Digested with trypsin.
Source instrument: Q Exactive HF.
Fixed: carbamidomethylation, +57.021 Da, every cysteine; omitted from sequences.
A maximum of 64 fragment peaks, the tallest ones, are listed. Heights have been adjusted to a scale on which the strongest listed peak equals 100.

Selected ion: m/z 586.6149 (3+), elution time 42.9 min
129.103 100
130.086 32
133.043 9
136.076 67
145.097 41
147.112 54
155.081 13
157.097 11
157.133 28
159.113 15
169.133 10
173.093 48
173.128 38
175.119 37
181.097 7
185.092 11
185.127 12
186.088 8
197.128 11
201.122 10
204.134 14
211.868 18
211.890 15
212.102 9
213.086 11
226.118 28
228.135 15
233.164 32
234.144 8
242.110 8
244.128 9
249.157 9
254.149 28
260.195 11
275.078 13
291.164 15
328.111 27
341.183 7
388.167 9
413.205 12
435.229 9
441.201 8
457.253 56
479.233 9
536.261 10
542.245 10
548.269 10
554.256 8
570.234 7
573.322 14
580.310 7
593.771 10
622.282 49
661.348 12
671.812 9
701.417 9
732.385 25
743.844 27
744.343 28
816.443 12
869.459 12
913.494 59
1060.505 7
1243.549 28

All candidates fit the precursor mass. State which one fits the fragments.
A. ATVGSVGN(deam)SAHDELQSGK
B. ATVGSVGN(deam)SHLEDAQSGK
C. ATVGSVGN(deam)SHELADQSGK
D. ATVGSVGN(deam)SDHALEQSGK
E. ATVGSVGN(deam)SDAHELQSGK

Final answer: D, ATVGSVGN(deam)SDHALEQSGK.

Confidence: 0.98
Identified fragments: y1-H2O 129.10, y1-NH3 130.09, a2 145.10, y1 147.11, b2-H2O 155.08, b2 173.09, y2 204.13, int(VGS-H2O) 226.12, int(VGS) 244.13, b3-H2O 254.15, y3 291.16, y8++ 435.23, y10++ 536.26, y5 548.27, y11++ 593.77, y12++ 622.28, y6 661.35, y13++ 671.81, y7 732.39, y15++ 743.84, y15++ isotope 744.34, y8 869.46, y12 1243.55